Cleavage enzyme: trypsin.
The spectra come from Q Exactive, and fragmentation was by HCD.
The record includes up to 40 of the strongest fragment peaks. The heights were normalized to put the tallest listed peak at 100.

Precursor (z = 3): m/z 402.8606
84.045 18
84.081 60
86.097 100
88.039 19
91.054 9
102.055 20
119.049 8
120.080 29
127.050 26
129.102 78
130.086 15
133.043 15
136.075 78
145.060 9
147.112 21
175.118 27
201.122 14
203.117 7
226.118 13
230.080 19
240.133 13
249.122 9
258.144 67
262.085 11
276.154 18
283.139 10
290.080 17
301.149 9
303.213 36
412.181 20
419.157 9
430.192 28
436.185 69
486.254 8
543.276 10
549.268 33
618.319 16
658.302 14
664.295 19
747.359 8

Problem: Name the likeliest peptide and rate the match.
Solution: GDKELDLC(cam)EK [secure]

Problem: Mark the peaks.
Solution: 84.045: Imm-E-H2O, 84.081: Imm-K-NH3, 86.097: Imm-L/I, 88.039: Imm-D, 102.055: Imm-E, 129.102: y1-H2O, 130.086: y1-NH3, 133.043: Imm-C(cam), 145.060: a2, 147.112: y1, 258.144: y2-H2O, 262.085: C(cam)E-CO internal, 276.154: y2, 283.139: b3-H2O, 290.080: C(cam)E internal, 301.149: b3, 412.181: b4-H2O, 419.157: y3-NH3, 430.192: b4, 436.185: y3, 486.254: DKEL internal, 543.276: b5, 549.268: y4, 658.302: b6, 664.295: y5

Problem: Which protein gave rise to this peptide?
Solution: Titin (Ttn, A2ASS6), residues 30873 to 30882.